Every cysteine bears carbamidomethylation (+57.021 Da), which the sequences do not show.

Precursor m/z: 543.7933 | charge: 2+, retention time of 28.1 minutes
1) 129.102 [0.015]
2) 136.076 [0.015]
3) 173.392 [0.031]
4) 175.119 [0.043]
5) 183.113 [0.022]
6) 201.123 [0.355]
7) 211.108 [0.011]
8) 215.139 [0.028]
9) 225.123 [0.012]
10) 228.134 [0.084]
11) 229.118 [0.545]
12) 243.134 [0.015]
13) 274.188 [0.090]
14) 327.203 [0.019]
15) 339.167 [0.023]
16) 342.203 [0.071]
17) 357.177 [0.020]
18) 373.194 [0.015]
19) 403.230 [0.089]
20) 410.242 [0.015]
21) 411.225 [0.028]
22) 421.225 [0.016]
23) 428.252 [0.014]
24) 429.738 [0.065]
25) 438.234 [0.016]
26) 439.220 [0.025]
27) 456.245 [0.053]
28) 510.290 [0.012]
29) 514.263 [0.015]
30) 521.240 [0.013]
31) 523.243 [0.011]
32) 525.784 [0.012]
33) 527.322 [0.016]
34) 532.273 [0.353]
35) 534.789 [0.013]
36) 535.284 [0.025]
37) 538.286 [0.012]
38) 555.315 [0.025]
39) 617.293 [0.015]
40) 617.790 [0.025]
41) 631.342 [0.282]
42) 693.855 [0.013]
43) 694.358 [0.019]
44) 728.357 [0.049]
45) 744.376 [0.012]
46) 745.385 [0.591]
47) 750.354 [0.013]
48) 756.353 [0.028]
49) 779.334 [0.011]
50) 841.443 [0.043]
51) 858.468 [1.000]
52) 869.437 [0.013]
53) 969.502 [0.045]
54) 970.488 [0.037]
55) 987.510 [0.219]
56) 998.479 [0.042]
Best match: VQ[Deamidated]LNVEEVR
Match confidence: very strong
Other candidates: none
PTMs: deamidation on Q2 | Chemical formula: C46H79N13O17 | Bond coverage: 8 of 8 | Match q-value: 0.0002 | From protein: Small ribosomal subunit protein uS3 (rpsC, A0A0D8FWT4) | Species: Ferrimicrobium acidiphilum | Measured neutral mass: 1085.572 Da | Order taken from the database: none
Fragment assignments:
175.119: y1
201.123: a2
211.108: b2-H2O
215.139: internal Q[Deamidated]L-CO
228.134: internal LN
229.118: b2
243.134: internal Q[Deamidated]L
274.188: y2
327.203: internal LNV
342.203: b3
357.177: internal Q[Deamidated]LN
373.194: y6++
403.230: y3
421.225: y7-NH3++
428.252: a4
429.738: y7++
438.234: b4-H2O
439.220: b4-NH3
456.245: b4
514.263: y4-H2O
527.322: a5
532.273: y4
534.789: precursor-H2O++
535.284: precursor-NH3++
538.286: b5-NH3
555.315: b5
631.342: y5
728.357: y6-NH3
745.385: y6
841.443: y7-NH3
858.468: y7
969.502: y8-H2O
970.488: y8-NH3
987.510: y8

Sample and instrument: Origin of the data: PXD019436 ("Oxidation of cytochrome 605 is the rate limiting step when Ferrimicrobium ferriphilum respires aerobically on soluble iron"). Source species: Ferrimicrobium acidiphilum DSM 19497. Experimental condition: run type: fraction series; strain: DSM 19497; material: cells; fraction: basic reverse phase fraction 04. Enzymatic digestion was performed using trypsin. The instrument was Orbitrap Fusion, and the fragmentation method was HCD.